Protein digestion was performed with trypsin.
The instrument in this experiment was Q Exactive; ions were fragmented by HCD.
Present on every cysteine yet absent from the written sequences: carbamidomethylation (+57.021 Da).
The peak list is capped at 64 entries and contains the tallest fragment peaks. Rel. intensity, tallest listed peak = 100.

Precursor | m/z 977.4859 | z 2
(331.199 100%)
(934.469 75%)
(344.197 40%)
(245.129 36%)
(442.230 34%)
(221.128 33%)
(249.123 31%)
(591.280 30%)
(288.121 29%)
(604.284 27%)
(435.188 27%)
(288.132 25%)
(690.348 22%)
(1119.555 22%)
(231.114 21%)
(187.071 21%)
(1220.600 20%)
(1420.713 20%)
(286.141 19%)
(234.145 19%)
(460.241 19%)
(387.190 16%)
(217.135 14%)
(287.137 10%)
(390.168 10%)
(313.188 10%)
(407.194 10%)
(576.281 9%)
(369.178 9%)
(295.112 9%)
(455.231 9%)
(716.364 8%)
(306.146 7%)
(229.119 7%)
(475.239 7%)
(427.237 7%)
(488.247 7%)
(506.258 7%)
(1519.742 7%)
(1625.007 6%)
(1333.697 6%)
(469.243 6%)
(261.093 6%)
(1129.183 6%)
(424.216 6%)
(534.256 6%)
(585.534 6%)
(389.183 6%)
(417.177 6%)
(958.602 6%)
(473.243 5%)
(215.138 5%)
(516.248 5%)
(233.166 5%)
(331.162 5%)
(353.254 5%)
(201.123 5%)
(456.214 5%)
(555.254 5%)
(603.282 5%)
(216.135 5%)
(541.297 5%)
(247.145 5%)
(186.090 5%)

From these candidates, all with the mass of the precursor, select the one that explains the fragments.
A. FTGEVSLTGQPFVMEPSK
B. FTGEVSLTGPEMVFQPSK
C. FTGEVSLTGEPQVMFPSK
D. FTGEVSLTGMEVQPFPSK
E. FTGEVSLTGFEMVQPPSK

Candidate A, FTGEVSLTGQPFVMEPSK.

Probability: 0.99
Assignments:
- 331.199: y3+
- 934.469: y8+
- 344.197: internal PFV
- 245.129: internal PF
- 442.230: y4-H2O+
- 221.128: a2+
- 249.123: b2+
- 591.280: y5+
- 288.121: internal TGE
- 604.284: internal PFVME
- 435.188: b4+
- 288.132: b3-H2O+
- 690.348: y6+
- 1119.555: y10+
- 231.114: b2-H2O+
- 187.071: internal GE
- 1220.600: y11+
- 1420.713: y13+
- 286.141: internal GEV
- 234.145: y2+
- 460.241: y4+
- 387.190: internal TGEV
- 217.135: internal PF-CO
- 287.137: internal TGQ
- 313.188: y3-H2O+
- 407.194: a4+
- 716.364: b7-H2O+
- 306.146: b3+
- 229.119: internal EV
- 475.239: internal PFVM
- 506.258: a5+
- 1333.697: y12+
- 261.093: internal ME
- 534.256: b5+
- 417.177: b4-H2O+
- 215.138: internal LT
- 516.248: b5-H2O+
- 201.123: internal SL
- 603.282: b6-H2O+
- 216.135: y2-H2O+
- 247.145: internal FV